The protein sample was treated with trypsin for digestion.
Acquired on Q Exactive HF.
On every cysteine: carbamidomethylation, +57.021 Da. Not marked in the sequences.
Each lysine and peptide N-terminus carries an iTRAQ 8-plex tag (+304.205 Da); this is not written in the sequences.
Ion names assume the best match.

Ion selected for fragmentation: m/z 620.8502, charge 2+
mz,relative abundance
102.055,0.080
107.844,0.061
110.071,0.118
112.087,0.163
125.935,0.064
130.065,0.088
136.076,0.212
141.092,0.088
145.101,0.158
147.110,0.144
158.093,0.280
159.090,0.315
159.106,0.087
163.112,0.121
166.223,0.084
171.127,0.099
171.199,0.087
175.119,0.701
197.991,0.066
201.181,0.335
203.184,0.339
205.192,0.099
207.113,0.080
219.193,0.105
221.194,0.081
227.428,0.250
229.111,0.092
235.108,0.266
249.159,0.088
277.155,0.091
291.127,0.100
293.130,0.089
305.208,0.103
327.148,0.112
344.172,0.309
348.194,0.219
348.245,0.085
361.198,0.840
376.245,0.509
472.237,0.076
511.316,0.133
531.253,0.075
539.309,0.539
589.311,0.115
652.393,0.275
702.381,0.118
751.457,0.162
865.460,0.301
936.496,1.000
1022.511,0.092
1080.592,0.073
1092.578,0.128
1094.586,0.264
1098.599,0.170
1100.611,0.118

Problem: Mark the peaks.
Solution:
175.12: y1+
361.20: y2+
589.31: y4+
702.38: y5+
865.46: y6+
376.25: b1+
539.31: b2+
652.39: b3+
751.46: b4+
158.09: y1-NH3+
344.17: y2-NH3+
472.24: y3-H2O+
511.32: a2+
249.16: internal-YI-CO
277.16: internal-YI
102.06: immonium E
112.09: immonium R-NH3
136.08: immonium Y
159.09: immonium W

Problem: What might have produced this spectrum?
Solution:
#1 AYIVEWR (99%)

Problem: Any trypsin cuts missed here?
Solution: None were missed.